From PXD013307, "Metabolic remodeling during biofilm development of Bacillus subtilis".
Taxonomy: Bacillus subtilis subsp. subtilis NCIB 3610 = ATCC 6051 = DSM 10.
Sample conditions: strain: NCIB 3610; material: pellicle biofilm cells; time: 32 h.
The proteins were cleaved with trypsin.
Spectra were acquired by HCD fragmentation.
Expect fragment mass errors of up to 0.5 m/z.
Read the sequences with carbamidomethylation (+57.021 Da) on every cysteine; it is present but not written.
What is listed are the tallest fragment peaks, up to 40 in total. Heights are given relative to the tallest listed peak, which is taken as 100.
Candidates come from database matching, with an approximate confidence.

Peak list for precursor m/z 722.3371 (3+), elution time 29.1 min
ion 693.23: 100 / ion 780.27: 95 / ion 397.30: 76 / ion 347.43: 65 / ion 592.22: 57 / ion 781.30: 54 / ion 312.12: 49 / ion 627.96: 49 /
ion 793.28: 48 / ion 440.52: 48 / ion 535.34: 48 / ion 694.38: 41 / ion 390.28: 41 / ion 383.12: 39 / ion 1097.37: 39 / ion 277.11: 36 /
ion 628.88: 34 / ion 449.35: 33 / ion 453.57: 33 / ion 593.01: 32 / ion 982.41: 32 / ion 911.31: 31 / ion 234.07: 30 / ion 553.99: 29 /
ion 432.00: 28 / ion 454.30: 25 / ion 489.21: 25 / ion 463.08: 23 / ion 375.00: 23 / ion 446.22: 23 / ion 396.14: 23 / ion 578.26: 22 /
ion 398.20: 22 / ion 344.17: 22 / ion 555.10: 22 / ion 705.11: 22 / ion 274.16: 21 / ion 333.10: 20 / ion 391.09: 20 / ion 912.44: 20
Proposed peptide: AGASHMTHLYNAMSPFHHR
Match confidence: 0.99
Modified residues: none
Elemental formula: C94H137N31O25S2
Monoisotopic mass: 2163.9843 Da
Precursor mass error: +2.4 ppm
Explained intensity: 51%
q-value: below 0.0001
From protein: N-acetylglucosamine-6-phosphate deacetylase (nagA, O34450)
Position in protein: 216-234
Neutral mass: 2163.989 Da
Order not shown by the fragments: A1-H8, S14-F16, H18-R19
Peak labels:
- y(2), 312.12
- y(3), 449.35
- y(6), 780.27
- y(7), 911.31
- y(8), 982.41
- b(8), 793.28
- b(8)^2+, 397.30
- b(9)^2+, 453.57
- b(10)^2+, 535.34
- b(11)^2+, 592.22
- b(12)^2+, 627.96
- y(4)-H2O, 578.26
- a(5), 396.14
- y(5) or b(13)^2+, 693.23
- y(6) M+1, 781.30
- y(7) M+1, 912.44